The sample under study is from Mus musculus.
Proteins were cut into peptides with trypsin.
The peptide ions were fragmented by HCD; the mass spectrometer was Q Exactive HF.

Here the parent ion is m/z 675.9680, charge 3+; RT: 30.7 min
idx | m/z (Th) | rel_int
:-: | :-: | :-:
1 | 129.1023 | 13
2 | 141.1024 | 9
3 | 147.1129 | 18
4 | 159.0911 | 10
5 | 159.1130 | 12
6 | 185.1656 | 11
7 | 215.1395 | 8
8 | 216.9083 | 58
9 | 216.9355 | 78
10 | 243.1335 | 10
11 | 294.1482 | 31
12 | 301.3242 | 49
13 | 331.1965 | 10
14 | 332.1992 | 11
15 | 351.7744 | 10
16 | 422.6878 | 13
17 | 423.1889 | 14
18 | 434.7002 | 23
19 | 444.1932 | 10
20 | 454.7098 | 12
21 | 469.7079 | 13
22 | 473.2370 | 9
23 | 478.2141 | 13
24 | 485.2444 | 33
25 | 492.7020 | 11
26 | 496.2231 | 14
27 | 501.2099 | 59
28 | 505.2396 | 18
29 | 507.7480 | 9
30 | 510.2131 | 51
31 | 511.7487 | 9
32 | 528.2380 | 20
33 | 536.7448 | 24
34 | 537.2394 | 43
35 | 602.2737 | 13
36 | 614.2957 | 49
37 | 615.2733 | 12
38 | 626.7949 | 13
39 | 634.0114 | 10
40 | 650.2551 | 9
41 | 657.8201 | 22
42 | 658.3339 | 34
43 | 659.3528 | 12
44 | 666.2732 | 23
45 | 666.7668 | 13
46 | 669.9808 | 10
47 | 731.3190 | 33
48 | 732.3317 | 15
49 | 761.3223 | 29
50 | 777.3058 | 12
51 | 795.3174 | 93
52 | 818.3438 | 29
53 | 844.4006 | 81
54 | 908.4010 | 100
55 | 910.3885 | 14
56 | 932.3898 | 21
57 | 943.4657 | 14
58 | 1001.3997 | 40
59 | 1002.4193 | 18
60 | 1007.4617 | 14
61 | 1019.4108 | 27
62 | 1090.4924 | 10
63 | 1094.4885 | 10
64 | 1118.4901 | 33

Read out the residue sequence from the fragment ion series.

Charge 3+ and m/z 675.9680 put the neutral mass of the precursor at 2024.882 Da.

y series | from C-terminus | start H2O + H+ (19.018):
y1 147.1129: +128.0951 = K
y2 294.1482: +147.0353 = M(+15.99)
y3 423.1889: +129.0407 = E
y4 537.2394: +114.0505 = N
y5 666.2732: +129.0338 = E
y6 795.3174: +129.0442 = E
y7 908.4010: +113.0836 = L/I
y8 1007.4617: +99.0607 = V
y9 1094.4885: +87.0268 = S
Mass difference, last y ion to MH+: 931.40 = a gap of unknown composition

b fragments, read from the N-terminus, starting with one proton (1.007):
b? 485.2444: +484.2371 = a gap of unknown composition
b? 614.2957: +129.0513 = E
b? 761.3223: +147.0266 = M(+15.99)
b? 818.3438: +57.0215 = G
b? 932.3898: +114.0460 = N
b? 1019.4108: +87.0210 = S
b? 1118.4901: +99.0793 = V

Combined: [484.2371 Da]EM[Oxidation]GNSVLEENEM[Oxidation]K. These steps give only the mass of each gap. Mass does not tell L from I, so L stands for either.

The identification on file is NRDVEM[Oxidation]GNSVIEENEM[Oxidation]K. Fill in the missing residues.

484.2371: NRDV, 484.239 by calculation
Total: 2024.878 Da calculated, 2024.882 Da from the precursor.

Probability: 0.99
Fragment annotation: y1 147.1129; y2 294.1482; y3 423.1889; y4 537.2394; y5 666.2732; y6 795.3174; y7 908.4010; y7++ 454.7098; y8 1007.4617; y9 1094.4885; b4 485.2444; b5 614.2957; b6 761.3223; b7 818.3438; b8 932.3898; b9 1019.4108; b9++ 510.2131; b10 1118.4901; y1-H2O 129.1023; y4-CH4SO 473.2370; y5-CH4SO 602.2737; y6-CH4SO 731.3190; y6-H2O 777.3058; y7-CH4SO 844.4006; y8-CH4SO 943.4657; b9-H2O 1001.3997; b9-H2O++ 501.2099; a10 1090.4924; internal IE-CO 215.1395; internal IE 243.1335